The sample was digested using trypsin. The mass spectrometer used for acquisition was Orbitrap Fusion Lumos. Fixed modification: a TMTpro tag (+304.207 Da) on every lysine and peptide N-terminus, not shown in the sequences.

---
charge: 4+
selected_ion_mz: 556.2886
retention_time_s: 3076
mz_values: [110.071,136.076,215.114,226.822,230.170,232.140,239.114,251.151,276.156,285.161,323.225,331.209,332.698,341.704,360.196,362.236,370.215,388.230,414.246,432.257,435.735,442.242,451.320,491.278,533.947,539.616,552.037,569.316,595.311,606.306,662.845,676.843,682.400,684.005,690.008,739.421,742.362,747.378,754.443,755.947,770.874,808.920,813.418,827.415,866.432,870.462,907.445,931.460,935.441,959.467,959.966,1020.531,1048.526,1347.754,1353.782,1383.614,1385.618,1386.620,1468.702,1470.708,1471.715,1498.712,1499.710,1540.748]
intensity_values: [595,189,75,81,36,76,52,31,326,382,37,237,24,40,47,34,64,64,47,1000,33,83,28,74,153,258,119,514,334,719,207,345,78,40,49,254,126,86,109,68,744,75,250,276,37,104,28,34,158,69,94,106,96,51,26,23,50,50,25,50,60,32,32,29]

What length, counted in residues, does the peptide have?
The peptide is 17 residues long.

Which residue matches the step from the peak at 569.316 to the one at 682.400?
The spacing comes out at 113.084. That corresponds to leucine or isoleucine (L/I), residue mass 113.084.

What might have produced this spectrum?
GEDLREQGYMGLHTVGR
Estimated confidence: 0.99

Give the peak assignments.
imm. H 110.07 | imm. Y 136.08 | y2-NH3 215.11 | y2 232.14 | int HT 239.11 | int LH 251.15 | y5-H2O 2+ 276.16 | y5 2+ 285.16 | y3 331.21 | y6-H2O 2+ 332.70 | y6 2+ 341.70 | b1 362.24 | y7 2+ 370.22 | y4-H2O 414.25 | y4 432.26 | y8 2+ 435.74 | b2 491.28 | y14 3+ 539.62 | parent-NH3 4+ 552.04 | y5 569.32 | b8 2+ 595.31 | b3 606.31 | b9 2+ 676.84 | y6 682.40 | y7 739.42 | b10 2+ 742.36 | b11 2+ 770.87 | y14 2+ 808.92 | b12 2+ 827.42 | y15 2+ 866.43 | y8 870.46 | b11 1540.75

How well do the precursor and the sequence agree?
The theoretical m/z is 556.2881, which gives an error of +0.8 ppm.

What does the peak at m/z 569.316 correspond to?
m/z 569.316 corresponds to y5, i.e. the last 5 residues (HTVGR), charge 1+.

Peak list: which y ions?
y2, y3, y4, y5, y6, y7, y8, y14 and y15.

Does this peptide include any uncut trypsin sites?
1 skipped, after R5.